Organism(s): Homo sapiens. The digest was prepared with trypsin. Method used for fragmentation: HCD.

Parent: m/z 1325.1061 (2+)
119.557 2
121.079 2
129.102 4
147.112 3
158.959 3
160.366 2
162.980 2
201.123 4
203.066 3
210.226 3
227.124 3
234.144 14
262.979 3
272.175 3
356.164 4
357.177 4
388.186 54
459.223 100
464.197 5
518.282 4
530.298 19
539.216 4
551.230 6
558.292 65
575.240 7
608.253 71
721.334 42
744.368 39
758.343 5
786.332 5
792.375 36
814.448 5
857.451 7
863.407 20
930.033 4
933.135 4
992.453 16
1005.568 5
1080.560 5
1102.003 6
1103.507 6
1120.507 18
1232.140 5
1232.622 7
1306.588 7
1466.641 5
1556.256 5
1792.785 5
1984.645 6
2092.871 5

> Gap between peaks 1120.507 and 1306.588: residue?
The two peaks differ by 186.081; this matches tryptophan (W), residue mass 186.079.

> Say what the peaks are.
147.112 -> y1+ +K, 234.144 -> y2+ +S, 464.197 -> y4+ +DD, 551.230 -> y5+ +S, 608.253 -> y6+ +G, 721.334 -> y7+ +L, 792.375 -> y8+ +A, 863.407 -> y9+ +A, 992.453 -> y10+ +E, 1120.507 -> y11+ +Q, 1306.588 -> y12+ +W, 388.186 -> b3+ +[Gln->pyro-Glu]-QYL, 459.223 -> b4+ +A, 558.292 -> b5+ +V, 744.368 -> b6+ +W, 857.451 -> b7+ +I, 129.102 -> y1-H2O+, 530.298 -> a5+, 203.066 -> internal-SD

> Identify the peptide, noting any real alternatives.
[Gln->pyro-Glu]-QYLAVWIEDQNWQEAALGSDDSK
Confidence in the match: 99%
Close rivals: nothing close

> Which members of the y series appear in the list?
y1, y2, y4, y5, y6, y7, y8, y9, y10, y11 and y12.

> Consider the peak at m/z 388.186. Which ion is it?
m/z 388.186 corresponds to b3+, i.e. the first 3 residues (QYL), charge 1+.

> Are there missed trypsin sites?
Count: 0.

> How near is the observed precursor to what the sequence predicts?
Calc. m/z 1325.1088, error -2.0 ppm.